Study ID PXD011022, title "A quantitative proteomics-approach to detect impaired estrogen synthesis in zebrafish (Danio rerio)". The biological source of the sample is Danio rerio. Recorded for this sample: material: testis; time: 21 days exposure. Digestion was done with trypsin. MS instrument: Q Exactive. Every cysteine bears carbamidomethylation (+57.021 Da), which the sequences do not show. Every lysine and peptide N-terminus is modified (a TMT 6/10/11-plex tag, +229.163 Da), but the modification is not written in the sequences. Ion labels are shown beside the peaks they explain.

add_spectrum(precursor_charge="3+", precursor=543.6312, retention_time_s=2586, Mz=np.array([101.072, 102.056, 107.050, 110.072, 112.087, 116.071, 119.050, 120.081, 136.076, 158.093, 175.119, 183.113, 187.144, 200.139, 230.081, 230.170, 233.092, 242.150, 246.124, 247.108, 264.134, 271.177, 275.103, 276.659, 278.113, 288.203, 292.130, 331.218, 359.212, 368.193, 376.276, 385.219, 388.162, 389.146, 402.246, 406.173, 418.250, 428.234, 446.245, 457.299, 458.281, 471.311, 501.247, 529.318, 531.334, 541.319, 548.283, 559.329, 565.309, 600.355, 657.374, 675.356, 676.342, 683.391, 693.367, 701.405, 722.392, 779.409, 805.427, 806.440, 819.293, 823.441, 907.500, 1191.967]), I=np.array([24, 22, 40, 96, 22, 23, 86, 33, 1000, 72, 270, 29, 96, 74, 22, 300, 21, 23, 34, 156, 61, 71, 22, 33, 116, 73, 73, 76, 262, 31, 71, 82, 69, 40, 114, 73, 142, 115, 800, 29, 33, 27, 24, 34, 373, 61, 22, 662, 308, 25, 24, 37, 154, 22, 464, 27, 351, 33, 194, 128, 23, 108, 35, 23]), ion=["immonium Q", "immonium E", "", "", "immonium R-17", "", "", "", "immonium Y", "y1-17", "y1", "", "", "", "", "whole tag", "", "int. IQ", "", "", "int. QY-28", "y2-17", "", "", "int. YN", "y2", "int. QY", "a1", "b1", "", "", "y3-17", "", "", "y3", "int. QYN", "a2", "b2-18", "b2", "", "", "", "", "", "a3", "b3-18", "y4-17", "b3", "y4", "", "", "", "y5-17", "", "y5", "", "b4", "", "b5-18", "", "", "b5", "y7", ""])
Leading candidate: ESIYTIQYNIR
Estimated confidence: 99%
Competing matches: none
Theoretical neutral mass: 1627.8773 Da; Error: -3.4 ppm; Intensity explained: 82%; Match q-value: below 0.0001; Measured neutral mass: 1627.872 Da; Order not shown by the fragments: none